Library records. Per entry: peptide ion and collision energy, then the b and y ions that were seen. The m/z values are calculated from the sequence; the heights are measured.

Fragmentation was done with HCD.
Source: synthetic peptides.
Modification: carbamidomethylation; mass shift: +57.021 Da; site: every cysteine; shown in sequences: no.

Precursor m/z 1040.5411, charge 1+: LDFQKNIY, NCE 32
- 229.12  31 <b2>
- 376.19  39 <b3>
- 409.21  3 <y3>
- 504.25  41 <b4>
- 537.30  46 <y4>
- 632.34  25 <b5>
- 665.36  6 <y5>
- 746.38  100 <b6>
- 812.43  6 <y6>
- 859.47  53 <b7>

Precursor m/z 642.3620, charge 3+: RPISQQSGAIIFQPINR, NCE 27
- 175.12  5 <y1>
- 250.15  5 <y4 2+>
- 254.16  1 <b2>
- 289.16  4 <y2>
- 355.70  3 <b6 2+>
- 367.25  3 <b3>
- 387.72  5 <y6 2+>
- 399.22  4 <b7 2+>
- 402.25  2 <y3>
- 427.73  12 <b8 2+>
- 444.26  3 <y7 2+>
- 463.25  44 <b9 2+>
- 499.30  77 <y4>
- 500.80  1 <y8 2+>
- 519.79  30 <b10 2+>
- 576.33  17 <b11 2+>
- 582.34  4 <b5>
- 627.36  36 <y5>
- 649.86  5 <b12 2+>
- 710.39  5 <b6>
- 713.89  1 <b13 2+>
- 774.43  100 <y6>
- 797.43  4 <b7>
- 854.45  12 <b8>
- 887.51  53 <y7>
- 925.48  65 <b9>
- 1000.59  12 <y8>
- 1038.57  53 <b10>
- 1071.63  2 <y9>
- 1128.65  3 <y10>
- 1151.65  14 <b11>
- 1215.68  2 <y11>
- 1298.72  3 <b12>
- 1426.78  2 <b13>

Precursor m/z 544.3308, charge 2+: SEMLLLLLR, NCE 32
- 175.12  14 <y1>
- 217.08  87 <b2>
- 288.20  11 <y2>
- 348.12  39 <b3>
- 401.29  28 <y3>
- 461.21  9 <b4>
- 514.37  58 <y4>
- 574.29  3 <b5>
- 627.46  100 <y5>
- 740.54  65 <y6>
- 871.58  79 <y7>

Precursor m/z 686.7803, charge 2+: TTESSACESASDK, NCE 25
- 203.10  71 <b2>
- 332.15  23 <b3>
- 585.73  31 <y11 2+>
- 636.28  29 <y6>
- 796.31  53 <y7>
- 867.35  47 <y8>
- 954.38  53 <y9>
- 1041.42  88 <y10>
- 1170.46  100 <y11>

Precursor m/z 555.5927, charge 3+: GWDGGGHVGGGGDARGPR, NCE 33
- 175.12  18 <y1>
- 244.11  24 <b2>
- 278.67  60 <y5 2+>
- 450.23  33 <y10 2+>
- 499.76  21 <y11 2+>
- 568.29  7 <y12 2+>
- 596.80  12 <y13 2+>
- 625.31  15 <y14 2+>
- 653.82  82 <y15 2+>
- 711.34  100 <y16 2+>
- 766.33  6 <b8>
- 1109.44  6 <b13>

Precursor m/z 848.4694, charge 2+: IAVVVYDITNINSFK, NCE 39
- 147.11  23 <y1>
- 185.13  100 <b2>
- 284.20  74 <b3>
- 294.18  14 <y2>
- 381.21  10 <y3>
- 383.27  20 <b4>
- 495.26  24 <y4>
- 608.34  8 <y5>
- 823.43  13 <y7>
- 1051.54  6 <y9>
- 1214.61  7 <y10>
- 1313.67  7 <y11>

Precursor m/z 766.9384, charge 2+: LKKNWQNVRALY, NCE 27
- 182.08  2 <y1>
- 242.19  22 <b2>
- 295.17  1 <y2>
- 370.28  10 <b3>
- 484.32  11 <b4>
- 522.30  16 <y4>
- 584.34  12 <b9 2+>
- 619.86  14 <b10 2+>
- 621.37  6 <y5>
- 646.35  100 <y10 2+>
- 670.40  7 <b5>
- 676.40  55 <b11 2+>
- 710.40  40 <y11 2+>
- 735.41  20 <y6>
- 798.46  4 <b6>
- 863.47  26 <y7>
- 912.51  2 <b7>
- 1011.57  4 <b8>
- 1049.55  34 <y8>
- 1163.60  65 <y9>
- 1167.67  1 <b9>
- 1291.69  28 <y10>

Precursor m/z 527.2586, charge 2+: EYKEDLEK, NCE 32
- 147.11  100 <y1>
- 276.16  34 <y2>
- 293.11  5 <b2>
- 381.21  39 <y6 2+>
- 389.24  50 <y3>
- 421.21  4 <b3>
- 462.74  50 <y7 2+>
- 504.27  41 <y4>
- 550.25  6 <b4>
- 633.31  96 <y5>
- 665.28  9 <b5>
- 761.40  90 <y6>
- 778.36  9 <b6>
- 907.40  13 <b7>
- 924.47  7 <y7>

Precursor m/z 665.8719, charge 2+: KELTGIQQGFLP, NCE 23
- 116.07  100 <y1>
- 229.15  34 <y2>
- 472.28  5 <b4>
- 478.26  5 <b9 2+>
- 529.30  4 <b5>
- 551.80  46 <b10 2+>
- 561.30  5 <y5>
- 608.34  64 <b11 2+>
- 642.38  11 <b6>
- 689.36  5 <y6>
- 770.44  5 <b7>
- 898.50  4 <b8>
- 955.52  9 <b9>
- 1102.59  52 <b10>
- 1215.67  66 <b11>

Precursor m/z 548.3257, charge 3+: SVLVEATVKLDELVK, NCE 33
- 147.11  34 <y1>
- 187.11  72 <b2>
- 246.18  19 <y2>
- 300.19  12 <b3>
- 359.27  8 <y3>
- 422.76  3 <y7 2+>
- 472.29  3 <y8 2+>
- 522.82  12 <y9 2+>
- 558.34  29 <y10 2+>
- 599.34  13 <b6>
- 603.33  10 <y5>
- 622.86  61 <y11 2+>
- 672.39  66 <y12 2+>
- 716.42  25 <y6>
- 728.93  100 <y13 2+>
- 799.46  4 <b8>
- 844.51  37 <y7>
- 943.58  18 <y8>
- 1044.63  20 <y9>
- 1115.67  20 <y10>
- 1244.71  25 <y11>

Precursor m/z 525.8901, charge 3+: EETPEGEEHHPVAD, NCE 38
- 134.04  100 <y1>
- 205.08  67 <y2>
- 259.09  31 <b2>
- 401.20  62 <y4>
- 457.19  28 <b4>
- 608.77  64 <y11 2+>
- 659.29  17 <y12 2+>
- 804.36  13 <y7>
- 990.43  39 <y9>

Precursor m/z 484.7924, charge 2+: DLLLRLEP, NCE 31
- 116.07  66 <y1>
- 229.12  41 <b2>
- 514.30  20 <y4>
- 627.38  57 <y5>
- 740.47  100 <y6>
- 853.51  37 <b7>

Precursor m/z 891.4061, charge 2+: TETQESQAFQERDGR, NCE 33
- 175.12  5 <y1>
- 231.10  19 <b2>
- 232.14  100 <y2>
- 332.15  5 <b3>
- 347.17  10 <y3>
- 460.20  3 <b4>
- 489.74  2 <y8 2+>
- 503.27  8 <y4>
- 553.77  3 <y9 2+>
- 589.25  7 <b5>
- 597.29  31 <y10 2+>
- 632.31  2 <y5>
- 661.81  2 <y11 2+>
- 725.84  5 <y12 2+>
- 776.36  50 <y13 2+>
- 804.34  2 <b7>
- 840.88  2 <y14 2+>
- 875.37  5 <b8>
- 907.44  2 <y7>
- 978.48  2 <y8>
- 1322.61  2 <y11>
- 1550.67  33 <b13>